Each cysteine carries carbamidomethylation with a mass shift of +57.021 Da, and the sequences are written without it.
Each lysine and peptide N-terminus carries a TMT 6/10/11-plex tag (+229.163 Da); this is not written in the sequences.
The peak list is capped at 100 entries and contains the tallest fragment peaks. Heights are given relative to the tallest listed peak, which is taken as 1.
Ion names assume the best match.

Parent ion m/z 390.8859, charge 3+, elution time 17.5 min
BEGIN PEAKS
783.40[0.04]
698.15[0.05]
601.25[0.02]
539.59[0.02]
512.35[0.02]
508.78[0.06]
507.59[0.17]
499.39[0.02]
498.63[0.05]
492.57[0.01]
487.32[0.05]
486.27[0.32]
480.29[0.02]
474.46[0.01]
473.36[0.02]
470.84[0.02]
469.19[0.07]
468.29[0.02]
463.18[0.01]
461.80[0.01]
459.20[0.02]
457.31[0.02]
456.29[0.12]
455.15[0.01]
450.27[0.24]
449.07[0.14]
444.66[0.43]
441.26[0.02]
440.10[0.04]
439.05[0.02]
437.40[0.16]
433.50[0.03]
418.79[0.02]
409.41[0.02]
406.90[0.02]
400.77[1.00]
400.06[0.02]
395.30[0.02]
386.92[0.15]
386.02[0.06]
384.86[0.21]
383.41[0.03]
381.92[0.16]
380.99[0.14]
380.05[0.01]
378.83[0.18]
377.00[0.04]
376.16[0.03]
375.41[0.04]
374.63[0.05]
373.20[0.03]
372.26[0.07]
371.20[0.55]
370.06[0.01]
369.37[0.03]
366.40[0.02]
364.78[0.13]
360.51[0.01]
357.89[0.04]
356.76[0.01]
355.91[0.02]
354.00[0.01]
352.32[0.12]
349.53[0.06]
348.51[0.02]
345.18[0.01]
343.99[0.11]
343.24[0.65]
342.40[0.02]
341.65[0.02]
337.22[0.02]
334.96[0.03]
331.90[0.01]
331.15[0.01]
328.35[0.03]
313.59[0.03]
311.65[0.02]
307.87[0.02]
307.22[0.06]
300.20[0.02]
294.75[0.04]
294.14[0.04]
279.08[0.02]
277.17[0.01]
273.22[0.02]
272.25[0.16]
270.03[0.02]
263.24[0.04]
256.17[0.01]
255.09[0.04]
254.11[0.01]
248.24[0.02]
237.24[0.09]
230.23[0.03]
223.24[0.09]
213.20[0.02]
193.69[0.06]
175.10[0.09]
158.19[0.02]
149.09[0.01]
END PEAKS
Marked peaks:
175.10  y1 +R
272.25  y2 +P
371.20  y3 +V
486.27  y4 +D
601.25  y5 +D
473.36  b2 +RS
237.24  b2^2
343.24  b4^2 +PD
400.77  b5^2 +D
450.27  b6^2 +V
456.29  b2-NH3
372.26  y3 isotope
457.31  b2-NH3 isotope
487.32  y4 isotope
Call: RSPDDVPR, 99%
Modifications: only the fixed ones | Chemical formula: C46[13C]4H84N15[15N]O16 | Mass error: +0.3 ppm | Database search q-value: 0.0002 | Order taken from the database: R1-S2

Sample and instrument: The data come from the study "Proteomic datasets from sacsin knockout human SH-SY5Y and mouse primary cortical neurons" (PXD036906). Source species: Mus musculus. Cleaved with trypsin. The spectra were recorded with CID fragmentation. The fragment scans are low resolution (about ±0.5 m/z).